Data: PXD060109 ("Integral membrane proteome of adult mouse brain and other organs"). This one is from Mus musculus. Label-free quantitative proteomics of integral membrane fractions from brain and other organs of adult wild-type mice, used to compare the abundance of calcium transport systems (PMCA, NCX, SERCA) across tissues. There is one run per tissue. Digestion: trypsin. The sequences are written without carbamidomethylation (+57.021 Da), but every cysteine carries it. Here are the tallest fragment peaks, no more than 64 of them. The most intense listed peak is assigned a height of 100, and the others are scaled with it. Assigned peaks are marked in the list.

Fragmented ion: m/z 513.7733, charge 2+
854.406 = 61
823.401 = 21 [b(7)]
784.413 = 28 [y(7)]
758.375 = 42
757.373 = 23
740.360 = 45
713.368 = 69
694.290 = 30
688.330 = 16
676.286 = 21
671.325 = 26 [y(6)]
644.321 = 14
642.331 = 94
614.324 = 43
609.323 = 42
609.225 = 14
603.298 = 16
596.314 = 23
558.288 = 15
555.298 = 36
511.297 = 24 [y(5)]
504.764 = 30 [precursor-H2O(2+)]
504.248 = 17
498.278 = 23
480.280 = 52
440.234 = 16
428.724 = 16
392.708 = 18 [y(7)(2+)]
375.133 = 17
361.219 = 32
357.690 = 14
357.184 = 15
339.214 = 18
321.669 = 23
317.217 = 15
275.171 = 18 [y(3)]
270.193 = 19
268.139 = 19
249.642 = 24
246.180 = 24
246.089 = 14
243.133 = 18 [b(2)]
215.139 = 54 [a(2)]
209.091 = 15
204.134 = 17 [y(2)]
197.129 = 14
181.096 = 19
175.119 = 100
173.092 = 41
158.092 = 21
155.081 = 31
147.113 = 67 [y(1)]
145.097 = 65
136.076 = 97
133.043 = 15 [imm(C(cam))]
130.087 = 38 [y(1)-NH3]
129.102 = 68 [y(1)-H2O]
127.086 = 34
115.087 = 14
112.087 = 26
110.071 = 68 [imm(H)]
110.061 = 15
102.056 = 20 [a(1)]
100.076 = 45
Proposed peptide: ELLCHVAGK (confident, 99%)
PTMs: only the fixed ones; Theoretical neutral mass: 1025.5328 Da; Error: -0.7 ppm; Matched intensity: 26%; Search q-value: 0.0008; Protein: Phospholipase A and acyltransferase 3 (Plaat3, Q8R3U1); Protein positions: 63-71; Organism: Mus musculus; Precursor neutral mass: 1025.532 Da